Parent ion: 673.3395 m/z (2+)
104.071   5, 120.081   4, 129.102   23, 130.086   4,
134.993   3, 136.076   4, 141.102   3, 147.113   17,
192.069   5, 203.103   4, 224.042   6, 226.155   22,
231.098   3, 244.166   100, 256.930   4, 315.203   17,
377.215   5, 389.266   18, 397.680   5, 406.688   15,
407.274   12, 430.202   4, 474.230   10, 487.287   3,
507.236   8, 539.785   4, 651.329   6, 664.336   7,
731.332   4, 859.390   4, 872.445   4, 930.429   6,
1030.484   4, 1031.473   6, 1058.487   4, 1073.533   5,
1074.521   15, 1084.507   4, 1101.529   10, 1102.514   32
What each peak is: 147.113 -> y1 | 244.166 -> y2 | 315.203 -> y3 | 487.287 -> y5 | 872.445 -> y10 | 203.103 -> b2 | 474.230 -> b4 | 731.332 -> b7 | 859.390 -> b9 | 430.202 -> b9^2 | 930.429 -> b10 | 1031.473 -> b11 | 1102.514 -> b12 | 129.102 -> y1-18 | 130.086 -> y1-17 | 226.155 -> y2-18 | 507.236 -> b11-18^2 | 1084.507 -> b12-18 | 1074.521 -> a12 | 664.336 -> precursor-18^2
Suggested sequence: TTRN[+0.9840]GAEGAATAPK (99%)
Modified residues: deamidation on N4
Molecular formula: C54H92N18O22
Calculated monoisotopic mass: 1344.6634 Da
Error: +0.8 ppm
Intensity explained: 70%
Bonds covered: 8 of 13
From protein: Protein translocase subunit SecE (secE, A0A2Z6AV53)
Protein positions: 6-19
Protein's organism: Desulfovibrio ferrophilus
Measured neutral mass: 1344.664 Da

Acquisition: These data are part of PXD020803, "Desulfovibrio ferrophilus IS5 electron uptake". The biological source of the sample is Desulfovibrio ferrophilus. The study looks for proteins that may take part in cathodic electron uptake by the iron-corroding sulfate reducer Desulfovibrio ferrophilus IS5. Whole-cell proteomes were profiled. Experimental condition: strain: IS5; material: whole cells. The digestion used trypsin. Spectrometer: Q Exactive HF.